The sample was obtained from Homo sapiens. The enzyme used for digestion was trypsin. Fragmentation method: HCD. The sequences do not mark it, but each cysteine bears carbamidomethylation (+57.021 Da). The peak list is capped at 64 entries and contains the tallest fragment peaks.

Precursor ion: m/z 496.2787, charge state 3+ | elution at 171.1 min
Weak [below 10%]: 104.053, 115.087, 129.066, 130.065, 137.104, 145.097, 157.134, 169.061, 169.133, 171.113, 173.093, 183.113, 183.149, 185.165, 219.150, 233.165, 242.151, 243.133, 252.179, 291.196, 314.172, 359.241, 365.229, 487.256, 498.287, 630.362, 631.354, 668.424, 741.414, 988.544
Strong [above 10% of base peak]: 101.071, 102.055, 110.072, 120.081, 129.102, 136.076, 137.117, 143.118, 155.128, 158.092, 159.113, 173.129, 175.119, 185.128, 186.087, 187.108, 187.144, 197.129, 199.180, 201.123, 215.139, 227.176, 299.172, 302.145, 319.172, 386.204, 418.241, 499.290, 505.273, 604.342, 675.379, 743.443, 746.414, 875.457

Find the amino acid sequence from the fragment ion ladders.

The neutral mass calculated from the precursor m/z 496.2787 and charge 3+ is 1485.814 Da.

We read the y series from the C-terminus, starting from water plus a proton (19.018):
y1 175.119: +156.101 = R
y3 319.172: +144.053 = a gap that may be G + S (this step gives no order)
y4 418.241: +99.069 = V
y5 505.273: +87.032 = S
y6 604.342: +99.069 = V
y7 675.379: +71.037 = A
y8 746.414: +71.035 = A
y9 875.457: +129.043 = E
y10 988.544: +113.087 = L/I
The last y ion falls 498.28 short of MH+, which corresponds to a gap of unknown composition

b ladder, read from the N-terminal end, beginning with a proton (1.007):
b2 201.123: +200.116 = a gap that may be L/I + S, or T + V (this step gives no order)
b4 386.204: +185.081 = a gap that may be A + N, or G + Q (this step gives no order)
b5 499.290: +113.086 = L/I
b7 741.414: +242.124 = a gap that may be E + L/I, or K + N (this step gives no order)

Together the steps give (200.116 Da)(185.081 Da)LLEAAVSV(144.053 Da)R, with each open stretch written as its mass. L stands for leucine or isoleucine, which have the same mass.

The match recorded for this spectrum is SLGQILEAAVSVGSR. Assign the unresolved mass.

SL weighs 200.116, for the gap of 200.116.
GQ weighs 185.080, for the gap of 185.081.
GS weighs 144.053, for the gap of 144.053.
The peptide's calculated mass is 1485.815 Da.

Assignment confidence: 0.99
Assigned peaks: immonium Q at 101.071; immonium E at 102.055; internal-LG-CO at 143.118; y1-NH3 at 158.092; internal-VS-CO at 159.113; internal-LG at 171.113; a2 at 173.129; y1 at 175.119; b2-H2O at 183.113; internal-GQ at 186.087; internal-VS at 187.108; internal-IL-CO at 199.180; b2 at 201.123; internal-LE-CO at 215.139; internal-IL at 227.176; internal-QI at 242.151; internal-LE at 243.133; internal-LGQ at 299.172; y3-NH3 at 302.145; internal-LEA at 314.172; y3 at 319.172; b4 at 386.204; y4 at 418.241; b5 at 499.290; y5 at 505.273; y6 at 604.342; y7 at 675.379; b7 at 741.414; y8 at 746.414; y9 at 875.457; y10 at 988.544